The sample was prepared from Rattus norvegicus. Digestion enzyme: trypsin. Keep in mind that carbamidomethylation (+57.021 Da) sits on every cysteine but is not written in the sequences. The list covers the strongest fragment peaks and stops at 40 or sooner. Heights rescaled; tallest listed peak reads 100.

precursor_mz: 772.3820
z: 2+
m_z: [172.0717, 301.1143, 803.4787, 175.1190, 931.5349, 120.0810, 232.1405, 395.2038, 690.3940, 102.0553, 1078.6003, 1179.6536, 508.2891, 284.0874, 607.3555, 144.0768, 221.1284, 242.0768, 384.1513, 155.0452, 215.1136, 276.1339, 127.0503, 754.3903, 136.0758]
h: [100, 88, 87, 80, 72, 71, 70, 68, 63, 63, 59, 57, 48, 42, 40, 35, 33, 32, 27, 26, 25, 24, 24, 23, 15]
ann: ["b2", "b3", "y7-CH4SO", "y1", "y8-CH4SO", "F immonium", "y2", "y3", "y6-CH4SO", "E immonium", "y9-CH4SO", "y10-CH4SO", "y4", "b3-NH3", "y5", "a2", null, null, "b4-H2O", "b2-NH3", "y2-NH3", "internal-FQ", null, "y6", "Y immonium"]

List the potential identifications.
NGETFQLM[Oxidation]VLYGR [0.99]

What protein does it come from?
Major urinary protein (P02761), residues 129 to 141 (not unique: other genes encoding it, 1).

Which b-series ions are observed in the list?
b2 and b3.

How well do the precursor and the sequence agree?
The m/z calculates to 772.3823, so the error is -0.4 ppm.

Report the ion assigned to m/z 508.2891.
At m/z 508.2891 the ion is y4, which denotes the last 4 residues (LYGR), charge 1+.